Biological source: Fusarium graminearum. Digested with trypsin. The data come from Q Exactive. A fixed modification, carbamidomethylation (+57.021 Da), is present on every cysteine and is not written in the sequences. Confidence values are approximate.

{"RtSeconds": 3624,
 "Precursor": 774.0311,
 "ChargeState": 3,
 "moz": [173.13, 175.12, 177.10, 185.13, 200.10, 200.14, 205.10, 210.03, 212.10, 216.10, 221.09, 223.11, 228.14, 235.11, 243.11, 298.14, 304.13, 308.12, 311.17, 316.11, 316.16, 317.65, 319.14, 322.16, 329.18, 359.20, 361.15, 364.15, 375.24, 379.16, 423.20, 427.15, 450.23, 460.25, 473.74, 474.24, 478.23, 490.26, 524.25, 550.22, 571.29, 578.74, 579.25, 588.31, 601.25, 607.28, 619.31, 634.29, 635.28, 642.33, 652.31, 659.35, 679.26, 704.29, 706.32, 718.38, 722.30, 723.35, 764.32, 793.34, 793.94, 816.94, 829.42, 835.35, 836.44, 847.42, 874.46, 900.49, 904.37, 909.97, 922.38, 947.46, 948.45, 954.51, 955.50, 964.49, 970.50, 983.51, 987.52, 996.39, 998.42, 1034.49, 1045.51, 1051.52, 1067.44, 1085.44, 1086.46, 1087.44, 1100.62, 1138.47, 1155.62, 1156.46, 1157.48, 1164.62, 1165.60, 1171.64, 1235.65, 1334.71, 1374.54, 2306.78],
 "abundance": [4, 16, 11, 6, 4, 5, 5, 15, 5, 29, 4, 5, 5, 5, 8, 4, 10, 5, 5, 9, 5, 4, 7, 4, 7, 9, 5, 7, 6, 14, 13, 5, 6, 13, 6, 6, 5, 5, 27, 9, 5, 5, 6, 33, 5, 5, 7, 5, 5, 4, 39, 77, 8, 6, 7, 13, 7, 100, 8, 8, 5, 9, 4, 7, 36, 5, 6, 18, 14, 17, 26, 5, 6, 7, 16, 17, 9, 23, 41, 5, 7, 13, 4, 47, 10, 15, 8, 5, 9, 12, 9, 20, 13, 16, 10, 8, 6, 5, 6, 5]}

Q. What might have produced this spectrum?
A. ASYGVEDAEYAISQLAQTTM[+15.9949]R
Match confidence: very strong
Alternative assignments: none close

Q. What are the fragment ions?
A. y1 175.12, internal AI 185.13, internal AQ 200.10, y3^2 212.10, internal SQ 216.10, internal YG 221.09, internal YA 235.11, b3-18 304.13, internal SYG 308.12, internal ISQ-18 311.17, internal EDA 316.11, y5-18^2 317.65, y2 322.16, internal ISQ 329.18, y3-64 359.20, b4-18 361.15, internal AEY 364.15, b4 379.16, y3 423.20, a5 450.23, y4-64 460.25, y8-18^2 473.74, y8-17^2 474.24, b5 478.23, y4 524.25, y5-64 588.31, b6 607.28, y5-18 634.29, y5-17 635.28, y5 652.31, y6-64 659.35, b7-18 704.29, y6-17 706.32, b7 722.30, y6 723.35, b8 793.34, y7 836.44, y8-64 900.49, b9-18 904.37, b9 922.38, y8-17 947.46, y8 964.49, y9-64 987.52, y9-17 1034.49, y9 1051.52, b10-18 1067.44, b10 1085.44, y10-64 1100.62, b11-18 1138.47, b11 1156.46, y10 1164.62, y11-64 1171.64, y11 1235.65, y12-64 1334.71

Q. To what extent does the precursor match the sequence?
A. The m/z calculates to 774.0302, so the error is +1.1 ppm.